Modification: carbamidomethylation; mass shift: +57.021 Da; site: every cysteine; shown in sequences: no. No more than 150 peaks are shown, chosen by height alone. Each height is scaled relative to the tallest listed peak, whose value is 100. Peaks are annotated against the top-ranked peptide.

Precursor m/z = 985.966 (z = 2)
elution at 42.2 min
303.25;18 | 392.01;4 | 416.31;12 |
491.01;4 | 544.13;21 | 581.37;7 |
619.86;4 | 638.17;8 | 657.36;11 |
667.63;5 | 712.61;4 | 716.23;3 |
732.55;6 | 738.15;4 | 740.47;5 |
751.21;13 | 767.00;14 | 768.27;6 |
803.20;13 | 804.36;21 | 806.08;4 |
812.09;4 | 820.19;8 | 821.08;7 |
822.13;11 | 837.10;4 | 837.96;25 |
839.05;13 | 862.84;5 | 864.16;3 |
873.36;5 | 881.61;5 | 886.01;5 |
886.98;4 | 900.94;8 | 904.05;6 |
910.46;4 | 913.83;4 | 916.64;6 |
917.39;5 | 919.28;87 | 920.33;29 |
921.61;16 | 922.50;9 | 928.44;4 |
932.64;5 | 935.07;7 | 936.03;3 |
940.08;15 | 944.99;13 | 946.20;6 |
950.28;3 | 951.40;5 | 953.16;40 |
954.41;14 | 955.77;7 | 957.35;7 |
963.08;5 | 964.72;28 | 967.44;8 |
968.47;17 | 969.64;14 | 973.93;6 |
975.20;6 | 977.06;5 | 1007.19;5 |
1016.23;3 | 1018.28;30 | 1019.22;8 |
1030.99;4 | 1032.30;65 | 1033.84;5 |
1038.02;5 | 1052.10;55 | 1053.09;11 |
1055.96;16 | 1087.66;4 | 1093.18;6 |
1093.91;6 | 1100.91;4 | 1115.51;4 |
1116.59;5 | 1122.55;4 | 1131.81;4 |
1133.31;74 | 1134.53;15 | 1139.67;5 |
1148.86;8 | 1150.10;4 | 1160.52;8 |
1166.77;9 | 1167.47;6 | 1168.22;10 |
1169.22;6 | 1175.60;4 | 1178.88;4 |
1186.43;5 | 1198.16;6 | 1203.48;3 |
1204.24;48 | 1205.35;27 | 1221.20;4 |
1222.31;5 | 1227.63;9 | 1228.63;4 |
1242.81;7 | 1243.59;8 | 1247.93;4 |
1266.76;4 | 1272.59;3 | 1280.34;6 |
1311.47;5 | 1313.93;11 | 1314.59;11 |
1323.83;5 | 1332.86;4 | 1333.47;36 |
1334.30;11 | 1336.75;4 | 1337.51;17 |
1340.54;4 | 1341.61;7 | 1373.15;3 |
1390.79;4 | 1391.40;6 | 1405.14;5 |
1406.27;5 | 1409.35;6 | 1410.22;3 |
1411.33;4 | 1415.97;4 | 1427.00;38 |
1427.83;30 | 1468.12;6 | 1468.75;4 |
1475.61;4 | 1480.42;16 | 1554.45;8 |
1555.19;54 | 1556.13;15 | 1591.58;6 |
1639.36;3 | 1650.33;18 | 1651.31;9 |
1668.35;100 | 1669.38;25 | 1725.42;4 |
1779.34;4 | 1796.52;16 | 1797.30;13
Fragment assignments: 544.13 y5, 657.36 y6 +I, 804.36 y7 +M[Oxidation], 919.28 y8 +D, 1018.28 y9 +V, 1133.31 y10 +D, 1204.24 y11 +A, 1333.47 y12 +E, 1480.42 y13 +F, 491.01 b4, 638.17 b5 +F, 767.00 b6 +E, 837.96 b7 +A, 953.16 b8 +D, 1052.10 b9 +V, 1555.19 b13, 1668.35 b14 +I, 1725.42 b15 +G, 1796.52 b16 +A, 1186.43 y11-18, 1591.58 y14-18, 820.19 b7-18, 935.07 b8-18, 1409.35 b12-18, 839.05 b7 M+1, 920.33 y8 M+1, 936.03 b8-18 M+1, 1019.22 y9 M+1, 1053.09 b9 M+1, 1205.35 y11 M+1, 1334.30 y12 M+1, 1410.22 b12-18 M+1, 1556.13 b13 M+1, 1669.38 b14 M+1
Candidate sequences:
- FVDEFEADVDM[Oxidation]IQIGAR, 99%
Modified residues: oxidation on M11 | Theoretical neutral mass: 1969.9091 Da | Share of listed intensity explained: 48% | Bonds covered: 13 of 16 | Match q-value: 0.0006 | Protein match: 3-deoxy-D-arabinoheptulosonate-7-phosphate synthase (C8U37_10596, A0A2T5IN00) | Residues: 170-186 | Taxon: Trichococcus patagoniensis | Order taken from the database: F1-E4

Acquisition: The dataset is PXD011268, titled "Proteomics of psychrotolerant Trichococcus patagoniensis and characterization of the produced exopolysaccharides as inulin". Sample origin: Trichococcus patagoniensis. Recorded for this sample: strain: DSM 18806T; material: cells; treatment: growth at 0 °C; extract: French press lysate, in-gel tryptic digest; fraction: gel slice c. Proteins were cut into peptides with trypsin. Instrument = LTQ Orbitrap; fragmentation = CID. MS2 resolution: low (0.5 m/z tolerance).